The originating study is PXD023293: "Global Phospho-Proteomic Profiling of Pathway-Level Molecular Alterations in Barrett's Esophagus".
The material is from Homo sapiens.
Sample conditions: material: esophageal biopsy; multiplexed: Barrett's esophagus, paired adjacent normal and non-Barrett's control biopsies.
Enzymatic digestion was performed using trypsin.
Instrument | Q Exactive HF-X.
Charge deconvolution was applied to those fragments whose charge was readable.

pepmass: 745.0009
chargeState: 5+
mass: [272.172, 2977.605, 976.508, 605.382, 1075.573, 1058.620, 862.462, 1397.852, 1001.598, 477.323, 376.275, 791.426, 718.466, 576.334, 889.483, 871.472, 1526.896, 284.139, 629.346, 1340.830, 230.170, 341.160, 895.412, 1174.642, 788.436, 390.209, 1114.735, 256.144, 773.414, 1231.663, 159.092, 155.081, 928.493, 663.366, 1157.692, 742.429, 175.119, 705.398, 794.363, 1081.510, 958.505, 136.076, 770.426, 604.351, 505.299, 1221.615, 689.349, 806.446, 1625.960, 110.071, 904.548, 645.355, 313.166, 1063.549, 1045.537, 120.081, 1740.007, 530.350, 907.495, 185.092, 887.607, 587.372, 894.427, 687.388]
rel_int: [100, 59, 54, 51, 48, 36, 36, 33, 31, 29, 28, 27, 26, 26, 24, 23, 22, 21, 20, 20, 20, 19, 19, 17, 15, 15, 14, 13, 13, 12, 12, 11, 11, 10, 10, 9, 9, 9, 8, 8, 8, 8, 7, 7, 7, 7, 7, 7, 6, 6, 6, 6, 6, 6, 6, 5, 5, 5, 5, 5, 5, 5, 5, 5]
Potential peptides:
  (+229.16)-GDINIEGPSMNIEGPDLNVEGPEGGLK(+229.16)GPK(+229.16) (0.90)
PTMs: a TMT 6/10/11-plex tag on the N-terminus, a TMT 6/10/11-plex tag on K27 and a TMT 6/10/11-plex tag on K30
Intensity explained: 20%
Bond coverage: 13 of 29
Protein match: Neuroblast differentiation-associated protein AHNAK (AHNAK, Q09666)
Observed mass: 3719.968 Da
Stretches of unproven order: G1-N4, P8-L17, P22-E23, G24-L26, G28-P29
Assigned peaks: 1397.852 y10 | 376.275 y1 | 871.472 b6 | 1526.896 y11 | 629.346 b4 | 1340.830 y9 | 230.170 whole tag | 1114.735 y7 | 928.493 b7 | 742.429 b5 | 1625.960 y12 | 1740.007 y13 | 530.350 y3 | 887.607 y4